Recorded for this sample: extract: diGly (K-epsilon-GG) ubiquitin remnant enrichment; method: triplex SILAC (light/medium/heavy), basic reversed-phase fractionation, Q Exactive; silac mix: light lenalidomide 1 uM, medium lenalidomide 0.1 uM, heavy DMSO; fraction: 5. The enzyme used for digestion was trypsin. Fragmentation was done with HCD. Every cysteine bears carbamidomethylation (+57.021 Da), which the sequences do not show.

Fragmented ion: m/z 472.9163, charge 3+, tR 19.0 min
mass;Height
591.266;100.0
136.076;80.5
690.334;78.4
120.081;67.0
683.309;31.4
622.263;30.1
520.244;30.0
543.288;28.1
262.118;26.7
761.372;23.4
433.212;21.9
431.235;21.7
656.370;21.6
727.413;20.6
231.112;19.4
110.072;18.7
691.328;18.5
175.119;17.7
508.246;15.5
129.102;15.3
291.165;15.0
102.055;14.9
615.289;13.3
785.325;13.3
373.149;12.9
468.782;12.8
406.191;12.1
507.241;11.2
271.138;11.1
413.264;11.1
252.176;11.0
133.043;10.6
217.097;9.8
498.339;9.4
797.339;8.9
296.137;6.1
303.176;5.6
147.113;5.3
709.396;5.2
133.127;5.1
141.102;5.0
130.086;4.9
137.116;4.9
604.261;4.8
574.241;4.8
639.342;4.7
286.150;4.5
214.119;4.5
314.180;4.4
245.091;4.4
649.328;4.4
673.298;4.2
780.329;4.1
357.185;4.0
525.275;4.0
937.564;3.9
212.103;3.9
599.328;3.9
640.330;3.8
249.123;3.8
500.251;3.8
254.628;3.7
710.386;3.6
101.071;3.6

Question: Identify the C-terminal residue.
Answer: The residue is arginine (R).

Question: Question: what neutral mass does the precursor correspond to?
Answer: Mass (neutral) 1415.727 Da, computed as (m/z − 1.00728) × 3.

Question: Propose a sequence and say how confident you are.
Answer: [Carbamyl]-AAKTQLAVCQQR
Confidence in the match: high, 99%

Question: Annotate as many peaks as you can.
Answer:
- y1 +R, 175.119
- y2 +Q, 303.176
- y3 +Q, 431.235
- y4 +C, 591.266
- y4++, 296.137
- y5 +V, 690.334
- y6 +A, 761.372
- b3 +[Carbamyl]-AAK, 314.180
- b5 +TQ, 543.288
- b6 +L, 656.370
- b7 +A, 727.413
- y2-NH3, 286.150
- y4-NH3, 574.241
- b5-H2O, 525.275
- b6-NH3, 639.342
- b7-H2O, 709.396
- b7-NH3, 710.386
- imm(Q), 101.071
- imm(C(cam)), 133.043

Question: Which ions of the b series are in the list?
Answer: b3, b5, b6 and b7.

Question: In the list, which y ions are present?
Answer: y1, y2, y3, y4, y5 and y6.